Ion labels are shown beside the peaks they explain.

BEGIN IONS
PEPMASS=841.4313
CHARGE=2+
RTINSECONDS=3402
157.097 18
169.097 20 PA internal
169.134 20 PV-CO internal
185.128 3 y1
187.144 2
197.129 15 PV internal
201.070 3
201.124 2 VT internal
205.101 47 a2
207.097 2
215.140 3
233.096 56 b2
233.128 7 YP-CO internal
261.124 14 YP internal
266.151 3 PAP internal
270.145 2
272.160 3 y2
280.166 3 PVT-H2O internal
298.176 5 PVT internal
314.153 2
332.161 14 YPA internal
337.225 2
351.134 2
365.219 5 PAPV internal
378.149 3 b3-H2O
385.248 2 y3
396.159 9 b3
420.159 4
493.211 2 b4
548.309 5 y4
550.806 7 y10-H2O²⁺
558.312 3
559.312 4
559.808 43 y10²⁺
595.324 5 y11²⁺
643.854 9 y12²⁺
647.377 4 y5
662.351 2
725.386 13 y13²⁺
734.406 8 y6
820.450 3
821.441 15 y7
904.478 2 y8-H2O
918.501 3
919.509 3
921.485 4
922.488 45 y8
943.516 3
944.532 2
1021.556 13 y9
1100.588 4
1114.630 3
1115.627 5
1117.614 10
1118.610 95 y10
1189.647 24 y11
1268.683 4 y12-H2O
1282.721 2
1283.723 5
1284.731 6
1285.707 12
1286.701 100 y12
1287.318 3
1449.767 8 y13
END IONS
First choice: TMYPAPVTSSVYLSR[Label:13C(6)15N(4)] 99%
Calculated mass: 1680.8421 Da
Precursor mass error: +3.6 ppm
Explained intensity: 85%
Cleavages seen: 13 of 14
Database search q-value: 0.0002
Organism: Homo sapiens
Neutral mass: 1680.848 Da

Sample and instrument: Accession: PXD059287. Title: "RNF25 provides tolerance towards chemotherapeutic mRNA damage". The sample under study is from Homo sapiens. Sample details: strain: HAP1; material: cells; dose: 5 µM; time: 4 hours; extract: diGly (ubiquitin remnant) peptide enrichment. Protease used: trypsin. Instrument = Q Exactive Plus; fragmentation = HCD.